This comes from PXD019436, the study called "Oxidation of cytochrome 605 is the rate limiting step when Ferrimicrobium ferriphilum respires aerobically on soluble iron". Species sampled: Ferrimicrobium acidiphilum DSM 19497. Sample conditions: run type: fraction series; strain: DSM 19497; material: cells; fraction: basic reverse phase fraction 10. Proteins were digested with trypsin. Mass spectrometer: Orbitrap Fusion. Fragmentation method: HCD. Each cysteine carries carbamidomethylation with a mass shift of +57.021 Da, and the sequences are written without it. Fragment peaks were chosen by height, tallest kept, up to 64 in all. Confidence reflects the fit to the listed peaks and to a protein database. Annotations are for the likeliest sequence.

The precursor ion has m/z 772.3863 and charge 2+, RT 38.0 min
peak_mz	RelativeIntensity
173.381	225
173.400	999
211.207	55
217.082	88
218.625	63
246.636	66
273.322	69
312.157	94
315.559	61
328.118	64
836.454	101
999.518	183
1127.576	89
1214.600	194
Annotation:
1214.600 → y10
999.518 → y8
836.454 → y7
312.157 → b3-H2O
1127.576 → y9
217.082 → b2
Peptide call: DTISQYYDNLIAK [high]
Chemical formula: C69H106N16O24
Precursor mass error: +0.9 ppm
From protein: biotin carboxylase (accA1, A0A0D8FYI1)
Protein's organism: Ferrimicrobium acidiphilum
Measured neutral mass: 1542.758 Da
Order not shown by the fragments: D1-T2, Y7-K13